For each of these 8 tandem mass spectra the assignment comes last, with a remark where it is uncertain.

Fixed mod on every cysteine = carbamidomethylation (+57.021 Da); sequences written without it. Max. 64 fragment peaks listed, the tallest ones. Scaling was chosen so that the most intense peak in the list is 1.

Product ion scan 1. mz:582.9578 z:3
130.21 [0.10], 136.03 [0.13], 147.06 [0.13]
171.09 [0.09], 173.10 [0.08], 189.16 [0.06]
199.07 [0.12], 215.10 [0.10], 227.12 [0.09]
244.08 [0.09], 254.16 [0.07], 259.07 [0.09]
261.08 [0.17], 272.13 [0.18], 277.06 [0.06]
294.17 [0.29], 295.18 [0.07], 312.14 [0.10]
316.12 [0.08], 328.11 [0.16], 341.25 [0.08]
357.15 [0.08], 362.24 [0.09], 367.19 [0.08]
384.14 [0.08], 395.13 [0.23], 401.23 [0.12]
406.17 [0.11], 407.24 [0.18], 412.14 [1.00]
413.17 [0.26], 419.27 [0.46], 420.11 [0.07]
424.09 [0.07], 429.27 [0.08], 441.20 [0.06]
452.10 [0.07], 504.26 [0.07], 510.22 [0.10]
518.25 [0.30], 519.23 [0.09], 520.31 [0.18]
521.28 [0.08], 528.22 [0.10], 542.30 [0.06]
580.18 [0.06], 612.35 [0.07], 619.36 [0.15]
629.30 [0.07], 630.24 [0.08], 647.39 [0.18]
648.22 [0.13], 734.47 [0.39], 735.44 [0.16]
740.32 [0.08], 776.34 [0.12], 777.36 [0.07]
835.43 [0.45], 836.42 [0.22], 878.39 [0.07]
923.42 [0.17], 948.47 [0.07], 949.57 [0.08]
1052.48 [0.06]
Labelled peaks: 419.27 y4 | 518.25 y5 | 647.39 y6 | 272.13 b3 | 923.42 y8 | 261.08 y2 | 136.03 imm. Y | 147.06 y1 | 401.23 y4-H2O | 776.34 y7 | 362.24 y3 | 519.23 y5 M+1 | 244.08 y2-NH3 or a3 | 367.19 b4-H2O | 173.10 a2 | 630.24 y6-NH3 | 504.26 a5 | 420.11 y4 M+1 | 629.30 y6-H2O | 777.36 y7 M+1 | 254.16 b3-H2O | 1052.48 y9
Best match: ISALFYEFEEVGTNK
Est. probability: 0.99

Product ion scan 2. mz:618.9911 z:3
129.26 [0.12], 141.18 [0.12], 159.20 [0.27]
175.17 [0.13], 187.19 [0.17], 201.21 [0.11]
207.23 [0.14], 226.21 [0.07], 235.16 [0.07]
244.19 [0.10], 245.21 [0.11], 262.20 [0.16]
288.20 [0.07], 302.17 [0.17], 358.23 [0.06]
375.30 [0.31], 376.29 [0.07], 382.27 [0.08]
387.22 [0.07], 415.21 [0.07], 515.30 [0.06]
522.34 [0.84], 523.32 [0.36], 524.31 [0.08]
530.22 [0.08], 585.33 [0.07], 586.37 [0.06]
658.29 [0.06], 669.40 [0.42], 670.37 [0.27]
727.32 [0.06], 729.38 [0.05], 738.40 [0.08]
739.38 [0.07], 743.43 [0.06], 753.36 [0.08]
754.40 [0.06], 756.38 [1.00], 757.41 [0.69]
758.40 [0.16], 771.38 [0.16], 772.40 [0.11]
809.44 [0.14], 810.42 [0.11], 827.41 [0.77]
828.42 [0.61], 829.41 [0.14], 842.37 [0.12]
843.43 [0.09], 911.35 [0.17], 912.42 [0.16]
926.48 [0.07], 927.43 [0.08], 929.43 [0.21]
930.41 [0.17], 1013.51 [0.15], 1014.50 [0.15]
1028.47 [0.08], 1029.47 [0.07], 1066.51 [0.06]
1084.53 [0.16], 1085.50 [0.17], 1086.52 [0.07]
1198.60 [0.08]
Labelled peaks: 756.38 y6 | 522.34 y4 | 827.41 y7 | 669.40 y5 | 523.32 y4 M+1 | 375.30 y3 | 929.43 b9 | 187.19 b2 | 302.17 b3 | 262.20 y2 | 1084.53 y10 | 771.38 b7 | 1013.51 y9 | 809.44 y7-H2O | 175.17 y1 | 842.37 b8 | 245.21 y2-NH3 | 244.19 y2-H2O | 753.36 b7-H2O | 1028.47 b10 | 530.22 b5 | 738.40 y6-H2O | 926.48 y8 | 387.22 a4 | 415.21 b4 | 376.29 y3 M+1 | 658.29 b6 | 358.23 y3-NH3 | 743.43 a7 | 1066.51 y10-H2O
Best match: GEDIDKIASVASFFLSR
Est. probability: 0.99

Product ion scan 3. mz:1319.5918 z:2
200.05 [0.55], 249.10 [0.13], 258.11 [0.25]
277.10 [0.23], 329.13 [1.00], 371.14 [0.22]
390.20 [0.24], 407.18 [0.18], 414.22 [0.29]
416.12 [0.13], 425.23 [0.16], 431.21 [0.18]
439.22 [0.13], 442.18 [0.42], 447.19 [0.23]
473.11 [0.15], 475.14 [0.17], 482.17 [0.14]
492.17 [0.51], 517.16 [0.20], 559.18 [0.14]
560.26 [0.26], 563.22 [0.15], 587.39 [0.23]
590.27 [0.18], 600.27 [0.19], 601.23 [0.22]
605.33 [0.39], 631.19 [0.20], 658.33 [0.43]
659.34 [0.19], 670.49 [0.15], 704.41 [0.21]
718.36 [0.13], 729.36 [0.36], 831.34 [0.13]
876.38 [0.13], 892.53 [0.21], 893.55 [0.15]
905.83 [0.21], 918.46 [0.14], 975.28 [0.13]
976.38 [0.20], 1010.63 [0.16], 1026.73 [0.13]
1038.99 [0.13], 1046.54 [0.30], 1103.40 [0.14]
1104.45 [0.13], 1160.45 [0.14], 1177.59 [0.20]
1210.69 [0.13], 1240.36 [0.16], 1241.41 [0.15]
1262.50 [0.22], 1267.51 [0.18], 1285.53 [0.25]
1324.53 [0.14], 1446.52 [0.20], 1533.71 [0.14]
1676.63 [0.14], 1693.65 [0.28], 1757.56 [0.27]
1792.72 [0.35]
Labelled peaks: 329.13 b3 | 200.05 b2 | 658.33 y6 | 442.18 b4 | 605.33 b5 | 729.36 y7 | 1046.54 b9-H2O | 414.22 a4 | 587.39 y5 | 892.53 y8 | 659.34 y6 M+1 | 425.23 b4-NH3 | 893.55 y8 M+1 | 831.34 y15++ | 718.36 b6
Best match: AQEIYIVCSGEM[Oxidation]MAM[Oxidation]YAANNIAR
Est. probability: 0.55
Alternative assignments: AQEIYIVCSGEM[Oxidation]M[Oxidation]AMYAANNIAR (confidence 0.30); AQEIYIVCSGEMM[Oxidation]AM[Oxidation]YAANNIAR (confidence 0.15)
Too few site-determining ions to place the modification firmly.

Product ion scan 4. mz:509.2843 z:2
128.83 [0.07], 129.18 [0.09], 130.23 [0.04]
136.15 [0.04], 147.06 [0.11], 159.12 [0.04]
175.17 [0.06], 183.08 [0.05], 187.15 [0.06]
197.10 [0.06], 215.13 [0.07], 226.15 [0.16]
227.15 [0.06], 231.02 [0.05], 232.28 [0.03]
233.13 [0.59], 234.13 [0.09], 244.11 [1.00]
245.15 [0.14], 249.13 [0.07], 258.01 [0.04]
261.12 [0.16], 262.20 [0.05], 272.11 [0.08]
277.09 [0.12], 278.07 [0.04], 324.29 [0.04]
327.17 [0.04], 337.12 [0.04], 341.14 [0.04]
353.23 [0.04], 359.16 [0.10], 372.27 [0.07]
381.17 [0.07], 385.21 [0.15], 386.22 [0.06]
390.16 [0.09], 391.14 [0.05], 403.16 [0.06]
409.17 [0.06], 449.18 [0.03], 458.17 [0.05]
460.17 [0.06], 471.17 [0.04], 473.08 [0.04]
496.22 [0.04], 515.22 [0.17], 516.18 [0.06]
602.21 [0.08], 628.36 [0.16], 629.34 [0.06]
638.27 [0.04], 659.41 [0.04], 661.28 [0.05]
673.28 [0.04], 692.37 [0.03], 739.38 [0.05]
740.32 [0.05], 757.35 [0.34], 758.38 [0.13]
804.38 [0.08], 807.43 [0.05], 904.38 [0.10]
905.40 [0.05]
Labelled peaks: 244.11 y2 | 233.13 a2 | 757.35 y7 | 515.22 y5 | 226.15 y2-H2O | 628.36 y6 | 261.12 b2 | 758.38 y7 M+1 | 147.06 y1 | 904.38 y8 | 359.16 y3 | 390.16 b3 | 129.18 y1-H2O | 629.34 y6 M+1 | 516.18 y5 M+1 | 740.32 y7-NH3 | 739.38 y7-H2O | 458.17 y4 | 905.40 y8 M+1 | 341.14 y3-H2O | 659.41 b6
Best match: LFELGVDPK
Est. probability: 0.99

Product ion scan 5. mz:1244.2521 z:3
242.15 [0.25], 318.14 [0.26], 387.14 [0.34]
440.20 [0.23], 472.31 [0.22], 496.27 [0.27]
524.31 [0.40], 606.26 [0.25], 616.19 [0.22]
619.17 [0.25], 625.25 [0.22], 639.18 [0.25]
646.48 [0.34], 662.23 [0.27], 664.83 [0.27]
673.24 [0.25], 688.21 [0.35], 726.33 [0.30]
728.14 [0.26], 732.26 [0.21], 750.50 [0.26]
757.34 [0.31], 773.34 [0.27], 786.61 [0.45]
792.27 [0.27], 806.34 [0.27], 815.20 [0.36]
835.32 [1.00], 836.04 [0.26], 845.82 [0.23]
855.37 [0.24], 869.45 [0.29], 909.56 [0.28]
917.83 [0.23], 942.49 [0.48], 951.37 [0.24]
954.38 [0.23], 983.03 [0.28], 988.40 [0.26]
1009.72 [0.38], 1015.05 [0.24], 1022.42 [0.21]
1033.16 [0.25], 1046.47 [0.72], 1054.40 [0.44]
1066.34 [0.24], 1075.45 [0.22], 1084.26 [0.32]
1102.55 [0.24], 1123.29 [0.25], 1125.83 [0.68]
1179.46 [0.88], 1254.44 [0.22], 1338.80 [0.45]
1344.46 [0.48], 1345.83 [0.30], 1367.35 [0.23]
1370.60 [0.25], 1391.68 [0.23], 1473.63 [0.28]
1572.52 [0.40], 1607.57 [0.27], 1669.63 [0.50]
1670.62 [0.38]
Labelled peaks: 835.32 y14++ | 1179.46 b11-H2O | 1669.63 y14 | 1344.46 b12 | 942.49 y16++ | 1572.52 y13 | 1670.62 y14 M+1 | 726.33 a7 | 983.03 y17-H2O++ | 242.15 b2 | 855.37 a8 | 1102.55 y9 | 440.20 y3-NH3 | 954.38 b9 | 616.19 y10++ | 1022.42 b19-H2O++
Best match: KLIDGQVEAENFPGYSVITPPEDEDSQNSNFYK
Est. probability: 0.90

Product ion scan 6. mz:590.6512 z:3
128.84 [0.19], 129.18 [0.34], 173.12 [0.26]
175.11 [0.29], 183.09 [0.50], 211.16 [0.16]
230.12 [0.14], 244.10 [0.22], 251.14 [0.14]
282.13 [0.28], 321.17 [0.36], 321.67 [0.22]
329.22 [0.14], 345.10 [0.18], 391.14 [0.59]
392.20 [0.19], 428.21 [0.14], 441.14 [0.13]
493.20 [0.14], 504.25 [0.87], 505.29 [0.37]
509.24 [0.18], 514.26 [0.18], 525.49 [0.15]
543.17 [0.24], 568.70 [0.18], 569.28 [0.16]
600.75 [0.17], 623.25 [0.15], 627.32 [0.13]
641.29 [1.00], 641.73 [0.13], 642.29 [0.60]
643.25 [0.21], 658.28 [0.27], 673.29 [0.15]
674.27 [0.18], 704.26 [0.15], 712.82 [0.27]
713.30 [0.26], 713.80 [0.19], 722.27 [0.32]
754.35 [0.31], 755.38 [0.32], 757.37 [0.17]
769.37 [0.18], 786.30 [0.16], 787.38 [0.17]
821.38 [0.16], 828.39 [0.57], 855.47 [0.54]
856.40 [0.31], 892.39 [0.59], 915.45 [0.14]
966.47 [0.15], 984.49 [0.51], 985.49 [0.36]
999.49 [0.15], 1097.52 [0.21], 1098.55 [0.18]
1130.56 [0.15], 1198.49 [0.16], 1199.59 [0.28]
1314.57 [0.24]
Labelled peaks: 641.29 y5 | 504.25 y4 | 391.14 y3 | 855.47 y7 | 984.49 y8 | 505.29 y4 M+1 | 985.49 y8 M+1 | 321.17 y5++ | 856.40 y7 M+1 | 754.35 y6 | 175.11 y1 | 1097.52 y9 | 392.20 y3 M+1 | 509.24 b9++ | 1098.55 y9 M+1 | 1198.49 y10 | 786.30 b7 | 821.38 y14++ | 673.29 b6 | 966.47 y8-H2O | 623.25 y5-H2O | 999.49 b9-NH3 | 915.45 b8 | 428.21 y7++ | 329.22 b3 | 493.20 y8++
Best match: KSIQDTLETLHLSER
Est. probability: 0.99

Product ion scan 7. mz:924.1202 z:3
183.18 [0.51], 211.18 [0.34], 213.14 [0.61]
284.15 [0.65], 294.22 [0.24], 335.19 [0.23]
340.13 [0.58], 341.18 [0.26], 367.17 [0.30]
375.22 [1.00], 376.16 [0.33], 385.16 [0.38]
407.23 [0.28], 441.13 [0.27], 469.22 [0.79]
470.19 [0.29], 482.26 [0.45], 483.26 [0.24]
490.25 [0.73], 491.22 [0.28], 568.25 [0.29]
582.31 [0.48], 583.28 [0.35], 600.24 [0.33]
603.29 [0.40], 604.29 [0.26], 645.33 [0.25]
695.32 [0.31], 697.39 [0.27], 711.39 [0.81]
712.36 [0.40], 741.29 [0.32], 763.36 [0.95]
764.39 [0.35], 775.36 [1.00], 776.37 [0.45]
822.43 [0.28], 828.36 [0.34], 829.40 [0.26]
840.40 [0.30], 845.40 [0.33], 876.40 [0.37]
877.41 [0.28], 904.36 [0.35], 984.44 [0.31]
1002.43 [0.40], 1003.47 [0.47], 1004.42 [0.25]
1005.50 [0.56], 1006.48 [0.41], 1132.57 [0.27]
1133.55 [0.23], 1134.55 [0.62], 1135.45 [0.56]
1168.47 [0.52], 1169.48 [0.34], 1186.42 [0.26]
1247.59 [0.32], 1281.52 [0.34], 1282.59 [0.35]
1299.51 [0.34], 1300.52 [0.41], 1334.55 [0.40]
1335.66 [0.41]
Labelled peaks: 775.36 y7 | 1003.47 y9 | 776.37 y7 M+1 | 1002.43 b9 | 904.36 y8 | 1299.51 b12 | 828.36 b7 | 741.29 b6 | 407.23 y3 | 1132.57 y10 | 1186.42 b11 | 1004.42 y9 M+1 | 294.22 y2 | 1133.55 y10 M+1
Best match: DLLDFHSSSPSIPLEEVEPAAEIM[Oxidation]K
Est. probability: 0.99

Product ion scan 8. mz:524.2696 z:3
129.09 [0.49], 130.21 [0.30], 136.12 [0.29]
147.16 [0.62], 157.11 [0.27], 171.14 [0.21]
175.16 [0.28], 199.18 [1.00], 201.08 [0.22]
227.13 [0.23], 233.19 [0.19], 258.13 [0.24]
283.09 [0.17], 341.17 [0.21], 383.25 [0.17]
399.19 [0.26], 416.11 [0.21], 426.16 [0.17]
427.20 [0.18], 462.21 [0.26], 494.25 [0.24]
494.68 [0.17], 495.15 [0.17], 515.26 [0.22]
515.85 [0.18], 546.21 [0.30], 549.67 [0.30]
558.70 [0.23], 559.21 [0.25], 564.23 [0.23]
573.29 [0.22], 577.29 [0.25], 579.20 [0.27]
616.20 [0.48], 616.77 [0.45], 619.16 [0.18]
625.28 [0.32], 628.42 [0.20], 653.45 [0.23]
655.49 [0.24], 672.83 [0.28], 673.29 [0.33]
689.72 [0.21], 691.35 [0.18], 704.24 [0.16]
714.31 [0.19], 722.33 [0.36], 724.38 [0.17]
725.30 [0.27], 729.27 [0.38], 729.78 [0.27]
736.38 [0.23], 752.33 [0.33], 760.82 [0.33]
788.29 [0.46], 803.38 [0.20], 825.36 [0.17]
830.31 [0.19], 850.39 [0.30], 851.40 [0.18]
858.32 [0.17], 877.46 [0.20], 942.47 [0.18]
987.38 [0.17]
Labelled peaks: 199.18 a2 | 147.16 y1 | 129.09 y1-H2O | 616.20 y9++ | 729.27 y11++ | 722.33 y5 | 673.29 y10++ | 850.39 y6 | 462.21 y3 | 559.21 y8++ | 258.13 y2-H2O | 494.25 y7++ | 227.13 b2 | 573.29 y4-H2O | 851.40 y6 M+1 | 987.38 y7 | 426.16 y6++
Best match: LLIDEHKMEWEK
Est. probability: 0.99

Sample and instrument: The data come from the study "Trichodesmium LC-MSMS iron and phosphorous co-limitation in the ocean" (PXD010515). The sample was obtained from Trichodesmium erythraeum IMS101. The sample: strain: IMS101. Digestion enzyme: trypsin. Spectra were acquired on Orbitrap Fusion. Expect fragment mass errors of up to 0.5 m/z.